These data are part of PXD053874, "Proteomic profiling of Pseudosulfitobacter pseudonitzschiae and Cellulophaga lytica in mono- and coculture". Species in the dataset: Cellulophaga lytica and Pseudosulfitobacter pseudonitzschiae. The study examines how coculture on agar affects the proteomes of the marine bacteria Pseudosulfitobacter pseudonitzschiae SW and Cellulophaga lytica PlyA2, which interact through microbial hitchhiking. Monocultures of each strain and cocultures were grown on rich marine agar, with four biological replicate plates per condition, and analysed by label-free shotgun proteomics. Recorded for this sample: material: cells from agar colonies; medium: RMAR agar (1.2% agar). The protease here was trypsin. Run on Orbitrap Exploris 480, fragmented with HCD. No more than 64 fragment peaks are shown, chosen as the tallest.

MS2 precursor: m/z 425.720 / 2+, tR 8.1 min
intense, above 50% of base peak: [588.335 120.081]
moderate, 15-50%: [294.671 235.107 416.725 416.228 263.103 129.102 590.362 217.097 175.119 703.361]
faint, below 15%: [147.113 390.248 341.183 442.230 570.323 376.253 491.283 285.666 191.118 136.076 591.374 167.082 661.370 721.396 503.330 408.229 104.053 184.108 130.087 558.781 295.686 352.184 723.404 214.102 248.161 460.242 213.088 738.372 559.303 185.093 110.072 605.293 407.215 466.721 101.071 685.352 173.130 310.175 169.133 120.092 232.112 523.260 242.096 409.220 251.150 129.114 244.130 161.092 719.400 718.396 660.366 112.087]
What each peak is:
* 147.113 = y1
* 248.161 = y2
* 376.253 = y3
* 491.283 = y4
* 588.335 = y5
* 294.671 = y5^2
* 703.361 = y6
* 352.184 = y6^2
* 263.103 = b2
* 129.102 = y1-18
* 130.087 = y1-17
* 570.323 = y5-18
* 285.666 = y5-18^2
* 685.352 = y6-18
* 235.107 = a2
* 185.093 = DP-28 internal
* 213.088 = DP internal
* 244.130 = DK internal
* 341.183 = PDK internal
* 442.230 = PDKT internal
* 120.081 = F immonium
Candidates, best first: {"FDPDKTK": "almost certain, 99%"}
Modifications: none
Calculated mass: 849.4232 Da
Intensity explained: 61%
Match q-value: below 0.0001
Taxon: Cellulophaga lytica
Observed mass: 849.425 Da